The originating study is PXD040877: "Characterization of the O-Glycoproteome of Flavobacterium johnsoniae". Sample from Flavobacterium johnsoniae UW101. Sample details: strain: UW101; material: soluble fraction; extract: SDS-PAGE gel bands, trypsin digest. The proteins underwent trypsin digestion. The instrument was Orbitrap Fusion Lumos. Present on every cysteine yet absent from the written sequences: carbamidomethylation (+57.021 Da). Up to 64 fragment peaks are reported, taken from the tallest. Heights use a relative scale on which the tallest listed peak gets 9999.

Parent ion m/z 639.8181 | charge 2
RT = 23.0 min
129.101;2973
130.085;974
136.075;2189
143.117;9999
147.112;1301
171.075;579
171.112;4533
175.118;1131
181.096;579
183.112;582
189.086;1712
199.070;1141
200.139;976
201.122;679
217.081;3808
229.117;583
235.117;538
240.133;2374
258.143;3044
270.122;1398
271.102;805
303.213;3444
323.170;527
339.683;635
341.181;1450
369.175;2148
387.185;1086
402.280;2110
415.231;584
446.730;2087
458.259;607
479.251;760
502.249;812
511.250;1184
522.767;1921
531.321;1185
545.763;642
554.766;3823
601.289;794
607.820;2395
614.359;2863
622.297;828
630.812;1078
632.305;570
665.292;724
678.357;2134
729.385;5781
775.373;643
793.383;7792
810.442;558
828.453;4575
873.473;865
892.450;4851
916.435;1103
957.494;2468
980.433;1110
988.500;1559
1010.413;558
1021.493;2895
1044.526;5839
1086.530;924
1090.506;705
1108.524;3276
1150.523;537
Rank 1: GLSEVDM[Oxidation]EVRK - 99%
Modified residues: oxidation on M7
Formula: C52H91N15O20S
Monoisotopic mass: 1277.6286 Da
Error: -5.4 ppm
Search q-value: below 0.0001
Source protein: DUF4393 domain-containing protein (Fjoh_3573, A5FDZ0)
Residues: 76-86
Observed mass: 1277.622 Da
Fragment matches:
a2 143.117
y6 793.383
y9-CH4SO 1044.526
y6-CH4SO 729.385
y7 892.450
y7-CH4SO 828.453
b2 171.112
y9^2 554.766
internal-SE 217.081
y2 303.213
y9 1108.524
b3 258.143
y1-H2O 129.101
y8 1021.493
y5-CH4SO 614.359
y8-CH4SO 957.494
prec-CH4SO^2 607.820
b3-H2O 240.133
b4-H2O 369.175
y5 678.357
y3 402.280
y7^2 446.730
y9-CH4SO^2 522.767
internal-SE-CO 189.086
y1 147.112
y4 531.321
y8^2 511.250
internal-SE-H2O 199.070
b4 387.185
prec-H2O^2 630.812
y1-NH3 130.085
y8-H2O^2 502.249
y8-CH4SO^2 479.251
y9-H2O 1090.506
internal-LS 201.122
y6-H2O 775.373
y9-H2O^2 545.763
y5^2 339.683
internal-EV 229.117
internal-LS-H2O 183.112